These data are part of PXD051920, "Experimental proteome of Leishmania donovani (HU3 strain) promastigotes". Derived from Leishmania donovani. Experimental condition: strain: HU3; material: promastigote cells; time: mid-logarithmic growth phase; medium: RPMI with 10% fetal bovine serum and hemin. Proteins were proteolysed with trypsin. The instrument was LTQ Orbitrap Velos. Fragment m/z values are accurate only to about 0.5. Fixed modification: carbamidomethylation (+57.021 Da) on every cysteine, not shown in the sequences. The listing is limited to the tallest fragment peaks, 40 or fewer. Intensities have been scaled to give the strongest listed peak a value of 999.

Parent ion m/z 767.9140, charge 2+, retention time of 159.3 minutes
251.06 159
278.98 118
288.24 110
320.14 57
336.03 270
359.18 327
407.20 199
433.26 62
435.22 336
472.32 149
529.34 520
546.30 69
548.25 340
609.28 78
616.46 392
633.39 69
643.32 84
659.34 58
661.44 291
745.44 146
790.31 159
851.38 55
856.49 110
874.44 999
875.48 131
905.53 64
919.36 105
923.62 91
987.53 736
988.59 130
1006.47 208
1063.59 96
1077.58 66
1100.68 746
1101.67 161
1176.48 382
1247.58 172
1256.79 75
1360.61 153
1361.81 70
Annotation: y(2) (288.24) | y(3) (359.18) | y(4) (472.32) | y(5) (529.34) | y(6) (616.46) | y(7) (745.44) | y(8) (874.44) | y(9) (987.53) | y(10) (1100.68) | y(12) (1256.79) | b(2) (278.98) | b(3) (336.03) | b(4) (435.22) | b(5) (548.25) | b(6) (661.44) | b(7) (790.31) | b(8) (919.36) | b(9) (1006.47) | b(10) (1063.59) | b(11) (1176.48) | b(12) (1247.58) | b(13) (1360.61) | y(8)-18 (856.49) | b(6)-18 (643.32) | a(2) (251.06) | a(4) (407.20) | a(6) (633.39) | y(8)+i (875.48) | y(9)+i (988.59) | y(10)+i (1101.67) | b(13)+i (1361.81)
Proposed peptides:
#1 DYGVLIEESGIALR, very high
PTMs: none | Calculated mass: 1533.8039 Da | Share of listed intensity explained: 93% | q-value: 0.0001 | Neutral mass: 1533.813 Da | Residues the ladder does not order: D1-Y2